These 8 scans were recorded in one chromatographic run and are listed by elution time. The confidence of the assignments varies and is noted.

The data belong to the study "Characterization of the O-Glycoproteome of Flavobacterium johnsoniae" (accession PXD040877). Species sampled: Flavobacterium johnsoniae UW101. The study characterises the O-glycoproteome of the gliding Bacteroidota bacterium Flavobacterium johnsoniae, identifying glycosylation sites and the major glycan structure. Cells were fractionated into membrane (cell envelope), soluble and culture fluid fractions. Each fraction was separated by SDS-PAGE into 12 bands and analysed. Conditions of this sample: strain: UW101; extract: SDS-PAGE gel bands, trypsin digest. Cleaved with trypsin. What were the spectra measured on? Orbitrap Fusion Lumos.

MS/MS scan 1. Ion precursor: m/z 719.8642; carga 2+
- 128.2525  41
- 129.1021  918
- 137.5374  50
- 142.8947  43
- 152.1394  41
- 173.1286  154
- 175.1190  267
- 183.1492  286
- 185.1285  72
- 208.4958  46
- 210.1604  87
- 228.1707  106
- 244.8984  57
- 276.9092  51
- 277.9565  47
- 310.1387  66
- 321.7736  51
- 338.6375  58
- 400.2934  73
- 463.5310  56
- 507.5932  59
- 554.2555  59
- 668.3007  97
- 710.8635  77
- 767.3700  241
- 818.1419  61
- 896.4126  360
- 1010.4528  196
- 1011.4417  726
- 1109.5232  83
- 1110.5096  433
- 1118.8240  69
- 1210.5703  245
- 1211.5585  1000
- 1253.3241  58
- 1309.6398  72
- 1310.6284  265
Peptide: KVTVN[Deamidated]EVNYTDR [98%]
Molecular formula: C61H99N17O23
Error: +2.7 ppm
Cleavages seen: 9 of 11
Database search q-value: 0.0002
Order not shown by the fragments: Y9-D11
Ions assigned:
- y1, 175.1190
- b2-H2O, 210.1604
- b2, 228.1707
- y4, 554.2555
- y5, 668.3007
- precursor-H2O^2, 710.8635
- y6, 767.3700
- y7, 896.4126
- y8, 1011.4417
- y9, 1110.5096
- y10, 1211.5585
- y11, 1310.6284

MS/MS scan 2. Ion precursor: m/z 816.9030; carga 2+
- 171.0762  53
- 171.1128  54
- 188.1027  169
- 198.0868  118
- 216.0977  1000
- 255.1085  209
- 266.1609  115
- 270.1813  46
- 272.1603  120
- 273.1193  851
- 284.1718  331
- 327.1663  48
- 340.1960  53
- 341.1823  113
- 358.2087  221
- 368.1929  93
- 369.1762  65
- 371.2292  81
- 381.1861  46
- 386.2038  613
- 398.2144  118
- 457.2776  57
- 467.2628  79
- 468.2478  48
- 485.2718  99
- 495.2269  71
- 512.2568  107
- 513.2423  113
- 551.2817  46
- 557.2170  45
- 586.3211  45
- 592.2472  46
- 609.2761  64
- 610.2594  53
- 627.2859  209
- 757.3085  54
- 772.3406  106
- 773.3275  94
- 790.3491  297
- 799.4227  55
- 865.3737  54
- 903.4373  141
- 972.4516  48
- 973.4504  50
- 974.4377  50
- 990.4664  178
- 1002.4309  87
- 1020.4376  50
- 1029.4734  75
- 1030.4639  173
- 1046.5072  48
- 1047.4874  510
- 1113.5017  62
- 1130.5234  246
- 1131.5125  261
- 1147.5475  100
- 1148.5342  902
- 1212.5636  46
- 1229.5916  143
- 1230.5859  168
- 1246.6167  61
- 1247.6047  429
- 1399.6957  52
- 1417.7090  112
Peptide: NTGLVTGSIYNN[Deamidated]NHK [55%]; NTGLVTGSIYN[Deamidated]NNHK [35%]
Ions assigned, assuming the first:
- internal GL, 171.1128
- a2, 188.1027
- b2-H2O, 198.0868
- b2, 216.0977
- b3-H2O, 255.1085
- y2-H2O, 266.1609
- internal GLV, 270.1813
- internal TGL, 272.1603
- b3, 273.1193
- y2, 284.1718
- a4, 358.2087
- b4-H2O, 368.1929
- b4-NH3, 369.1762
- internal TGLV, 371.2292
- y3-NH3, 381.1861
- b4, 386.2038
- y3, 398.2144
- a5, 457.2776
- b5-H2O, 467.2628
- b5-NH3, 468.2478
- b5, 485.2718
- y4, 513.2423
- b6, 586.3211
- y5-NH3, 610.2594
- y5, 627.2859
- y6-NH3, 773.3275
- y6, 790.3491
- y7, 903.4373
- y8-H2O, 972.4516
- y8-H2O isotope, 973.4504
- y8, 990.4664
- y9-H2O, 1029.4734
- y9-NH3, 1030.4639
- y9, 1047.4874
- y10-H2O, 1130.5234
- y10-NH3, 1131.5125
- y10, 1148.5342
- y11-H2O, 1229.5916
- y11-NH3, 1230.5859
- y11, 1247.6047
- y13-H2O, 1399.6957
- y13, 1417.7090

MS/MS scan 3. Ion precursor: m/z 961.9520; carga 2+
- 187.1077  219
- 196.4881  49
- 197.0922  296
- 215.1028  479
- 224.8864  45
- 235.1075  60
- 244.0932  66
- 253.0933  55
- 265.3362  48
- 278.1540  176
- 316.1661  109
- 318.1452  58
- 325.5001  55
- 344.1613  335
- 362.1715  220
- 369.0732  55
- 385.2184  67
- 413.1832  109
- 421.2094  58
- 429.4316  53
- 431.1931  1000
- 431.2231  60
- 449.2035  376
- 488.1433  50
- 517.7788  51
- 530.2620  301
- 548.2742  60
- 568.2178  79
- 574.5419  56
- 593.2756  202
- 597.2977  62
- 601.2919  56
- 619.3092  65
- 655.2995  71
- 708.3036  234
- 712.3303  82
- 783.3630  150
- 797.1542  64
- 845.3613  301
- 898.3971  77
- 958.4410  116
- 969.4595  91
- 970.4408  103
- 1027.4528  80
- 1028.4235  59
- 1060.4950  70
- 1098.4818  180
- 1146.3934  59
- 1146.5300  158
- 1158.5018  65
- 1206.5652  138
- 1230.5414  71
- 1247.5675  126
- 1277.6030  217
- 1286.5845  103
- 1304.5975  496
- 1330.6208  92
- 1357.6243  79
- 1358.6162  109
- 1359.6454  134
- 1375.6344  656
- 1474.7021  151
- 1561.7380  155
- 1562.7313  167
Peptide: [Delta:H(2)C(2)]-STFSVAGTSTLHDWEMK [85%]
Error: +0.7 ppm
Cleavages seen: 12 of 16
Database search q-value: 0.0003
Order not shown by the fragments: S1-T2, S9-T10, W14-E15, M16-K17
Ions assigned:
- a2, 187.1077
- b2-H2O, 197.0922
- b2, 215.1028
- internal FS, 235.1075
- internal HD, 253.0933
- y2, 278.1540
- b3-H2O, 344.1613
- b3, 362.1715
- a4, 421.2094
- b4-H2O, 431.1931
- b4, 449.2035
- b5-H2O, 530.2620
- b5, 548.2742
- internal HDWE, 568.2178
- y4, 593.2756
- b6, 619.3092
- y5, 708.3036
- y6, 845.3613
- y7, 958.4410
- y9, 1146.5300
- y10-NH3, 1230.5414
- y10, 1247.5675
- y11-H2O, 1286.5845
- y11, 1304.5975
- b13, 1330.6208
- y12-H2O, 1357.6243
- y12-NH3, 1358.6162
- y12, 1375.6344
- y13, 1474.7021
- y14, 1561.7380
- y14 isotope, 1562.7313

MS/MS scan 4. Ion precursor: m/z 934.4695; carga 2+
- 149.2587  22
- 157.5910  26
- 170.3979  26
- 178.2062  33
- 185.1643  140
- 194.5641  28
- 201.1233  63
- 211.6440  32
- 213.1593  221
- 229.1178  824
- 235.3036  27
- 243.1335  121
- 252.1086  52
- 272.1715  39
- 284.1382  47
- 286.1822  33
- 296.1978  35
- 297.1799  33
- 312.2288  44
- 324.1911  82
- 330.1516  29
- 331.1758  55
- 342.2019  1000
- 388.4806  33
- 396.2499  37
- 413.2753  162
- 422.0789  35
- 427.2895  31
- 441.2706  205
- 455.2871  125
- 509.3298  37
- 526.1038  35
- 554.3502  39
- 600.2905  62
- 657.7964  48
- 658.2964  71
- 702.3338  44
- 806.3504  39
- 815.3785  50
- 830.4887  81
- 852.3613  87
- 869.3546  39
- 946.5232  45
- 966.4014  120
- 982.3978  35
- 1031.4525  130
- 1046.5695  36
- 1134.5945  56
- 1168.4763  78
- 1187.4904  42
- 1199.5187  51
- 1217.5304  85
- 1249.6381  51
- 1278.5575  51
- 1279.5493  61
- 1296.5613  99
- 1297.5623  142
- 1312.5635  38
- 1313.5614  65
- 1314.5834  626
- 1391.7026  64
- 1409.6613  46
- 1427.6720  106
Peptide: VELVLPWTDNTHNW[Oxidation]K [70%]
Ions assigned:
- internal LV-CO, 185.1643
- a2, 201.1233
- internal LV, 213.1593
- b2, 229.1178
- internal EL, 243.1335
- internal HN, 252.1086
- internal PW, 284.1382
- b3-H2O, 324.1911
- y2-H2O, 331.1758
- b3, 342.2019
- a4, 413.2753
- b4, 441.2706
- internal ELVL, 455.2871
- b5, 554.3502
- y4, 600.2905
- y10^2, 657.7964
- y10^2 isotope, 658.2964
- y6, 815.3785
- y8, 1031.4525
- y9-H2O, 1199.5187
- y9, 1217.5304
- y10-NH3, 1297.5623
- y10, 1314.5834
- y11-H2O, 1409.6613
- y11, 1427.6720

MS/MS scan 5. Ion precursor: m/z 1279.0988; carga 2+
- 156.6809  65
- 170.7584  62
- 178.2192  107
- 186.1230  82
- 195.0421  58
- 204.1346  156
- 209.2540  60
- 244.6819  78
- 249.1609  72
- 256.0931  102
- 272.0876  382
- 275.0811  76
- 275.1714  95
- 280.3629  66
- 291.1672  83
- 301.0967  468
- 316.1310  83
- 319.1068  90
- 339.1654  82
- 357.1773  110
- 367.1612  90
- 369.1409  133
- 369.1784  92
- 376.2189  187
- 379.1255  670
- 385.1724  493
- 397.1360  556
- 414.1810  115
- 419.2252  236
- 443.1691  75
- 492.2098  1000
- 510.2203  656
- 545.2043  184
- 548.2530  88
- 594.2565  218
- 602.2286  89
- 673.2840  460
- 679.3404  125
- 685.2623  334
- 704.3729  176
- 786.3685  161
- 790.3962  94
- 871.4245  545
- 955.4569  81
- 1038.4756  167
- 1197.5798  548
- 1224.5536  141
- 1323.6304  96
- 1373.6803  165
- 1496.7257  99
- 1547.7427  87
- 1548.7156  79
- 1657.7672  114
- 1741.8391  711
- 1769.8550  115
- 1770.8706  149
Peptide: [Acetyl]-DNIC[Carbamidomethyl]GTIPPSSPNVTEEWVGASGK [35%]
Ions assigned:
- y2-H2O, 186.1230
- y2, 204.1346
- b2, 272.0876
- y3, 291.1672
- internal C[Carbamidomethyl]GT-H2O, 301.0967
- internal C[Carbamidomethyl]GT, 319.1068
- a3, 357.1773
- b3-H2O, 367.1612
- internal PPSS, 369.1784
- b3, 385.1724
- y5, 419.2252
- b4, 545.2043
- b5, 602.2286
- b6-H2O, 685.2623
- y7, 704.3729
- y17^2, 871.4245
- y13, 1373.6803
- y15, 1547.7427
- y17, 1741.8391

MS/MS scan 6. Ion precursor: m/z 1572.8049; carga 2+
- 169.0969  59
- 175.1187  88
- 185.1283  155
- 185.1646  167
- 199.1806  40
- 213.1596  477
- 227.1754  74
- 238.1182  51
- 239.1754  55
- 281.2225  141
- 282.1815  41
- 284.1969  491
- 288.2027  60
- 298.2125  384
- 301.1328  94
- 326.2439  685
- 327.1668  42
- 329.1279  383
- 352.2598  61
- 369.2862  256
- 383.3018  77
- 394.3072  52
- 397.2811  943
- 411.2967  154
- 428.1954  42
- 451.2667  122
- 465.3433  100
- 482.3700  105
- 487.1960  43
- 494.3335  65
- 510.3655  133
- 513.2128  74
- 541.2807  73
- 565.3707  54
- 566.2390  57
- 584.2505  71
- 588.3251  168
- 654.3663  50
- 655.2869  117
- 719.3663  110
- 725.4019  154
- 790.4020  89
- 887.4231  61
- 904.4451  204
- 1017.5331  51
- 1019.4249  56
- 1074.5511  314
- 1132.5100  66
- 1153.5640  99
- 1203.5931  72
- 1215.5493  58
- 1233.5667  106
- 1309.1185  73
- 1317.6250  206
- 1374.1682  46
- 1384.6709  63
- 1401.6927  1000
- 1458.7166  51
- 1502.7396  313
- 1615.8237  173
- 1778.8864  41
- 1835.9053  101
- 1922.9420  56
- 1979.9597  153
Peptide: VLIALPAC[Carbamidomethyl]PSAAGSGYLTPTEGINAMHYLR as its M+1 isotope [99%]
Molecular formula: C140H223N37O41S2
Cleavages seen: 22 of 29
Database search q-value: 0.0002
Order not shown by the fragments: V1-L2, P6-C8, P9-A12, P19-T20
Ions assigned:
- internal PA, 169.0969
- y1, 175.1187
- internal IA, 185.1283
- a2, 185.1646
- internal LI-CO, 199.1806
- b2, 213.1596
- internal LI, 227.1754
- internal ALP, 282.1815
- y2, 288.2027
- internal LIA, 298.2125
- b3, 326.2439
- internal PSAA, 327.1668
- internal PAC[Carbamidomethyl], 329.1279
- a4, 369.2862
- b4, 397.2811
- internal LIAL, 411.2967
- y3, 451.2667
- a5, 482.3700
- b5, 510.3655
- internal PAC[Carbamidomethyl]PS, 513.2128
- internal PAC[Carbamidomethyl]PSA, 584.2505
- y4, 588.3251
- y5, 719.3663
- y6, 790.4020
- y7-NH3, 887.4231
- y7, 904.4451
- y8, 1017.5331
- y9, 1074.5511
- y22^2, 1153.5640
- y10, 1203.5931
- y25-NH3^2, 1309.1185
- y25^2, 1317.6250
- y26^2, 1374.1682
- y12-NH3, 1384.6709
- y12, 1401.6927
- y13, 1502.7396
- y14, 1615.8237
- y15, 1778.8864
- y16, 1835.9053
- y17, 1922.9420
- y18, 1979.9597

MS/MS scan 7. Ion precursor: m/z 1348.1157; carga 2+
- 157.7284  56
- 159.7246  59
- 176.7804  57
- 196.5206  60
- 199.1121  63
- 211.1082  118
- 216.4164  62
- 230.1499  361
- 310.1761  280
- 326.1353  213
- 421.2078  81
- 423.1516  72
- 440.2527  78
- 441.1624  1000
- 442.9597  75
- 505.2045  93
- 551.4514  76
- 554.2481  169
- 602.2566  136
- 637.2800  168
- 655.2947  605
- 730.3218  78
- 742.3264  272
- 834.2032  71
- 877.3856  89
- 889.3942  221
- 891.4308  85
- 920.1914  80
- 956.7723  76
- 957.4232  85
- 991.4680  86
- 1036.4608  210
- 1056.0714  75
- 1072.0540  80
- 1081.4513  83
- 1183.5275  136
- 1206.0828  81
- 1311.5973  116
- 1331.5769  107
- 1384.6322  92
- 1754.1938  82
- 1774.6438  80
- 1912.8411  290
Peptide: LN[Ammonia-loss]DDLTKPFQNDQFFFSSEEYK [75%]
Ions assigned:
- b2, 211.1082
- internal TK, 230.1499
- y2, 310.1761
- b3, 326.1353
- y3-H2O, 421.2078
- b4-H2O, 423.1516
- b4, 441.1624
- internal FQND, 505.2045
- b5, 554.2481
- internal PFQND, 602.2566
- b6-H2O, 637.2800
- b6, 655.2947
- internal PFQNDQ, 730.3218
- y6, 742.3264
- y7, 889.3942
- y8, 1036.4608
- y9, 1183.5275
- y10, 1311.5973
- b12, 1384.6322
- y15, 1912.8411

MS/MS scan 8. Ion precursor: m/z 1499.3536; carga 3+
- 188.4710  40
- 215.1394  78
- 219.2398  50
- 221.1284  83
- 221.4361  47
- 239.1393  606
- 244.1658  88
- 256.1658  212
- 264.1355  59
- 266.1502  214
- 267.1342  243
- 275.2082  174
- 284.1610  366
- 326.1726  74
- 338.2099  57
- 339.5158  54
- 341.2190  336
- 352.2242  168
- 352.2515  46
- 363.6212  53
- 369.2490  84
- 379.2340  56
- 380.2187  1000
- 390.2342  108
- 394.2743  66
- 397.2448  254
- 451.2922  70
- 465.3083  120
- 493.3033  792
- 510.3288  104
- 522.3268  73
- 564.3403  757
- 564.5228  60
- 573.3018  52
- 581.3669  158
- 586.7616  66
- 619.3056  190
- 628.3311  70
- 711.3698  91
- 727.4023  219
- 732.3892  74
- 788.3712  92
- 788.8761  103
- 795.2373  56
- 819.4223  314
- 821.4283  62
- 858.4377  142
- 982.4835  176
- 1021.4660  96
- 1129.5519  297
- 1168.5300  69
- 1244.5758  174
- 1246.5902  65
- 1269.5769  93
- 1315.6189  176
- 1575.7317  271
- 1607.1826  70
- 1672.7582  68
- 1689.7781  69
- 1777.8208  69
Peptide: unassigned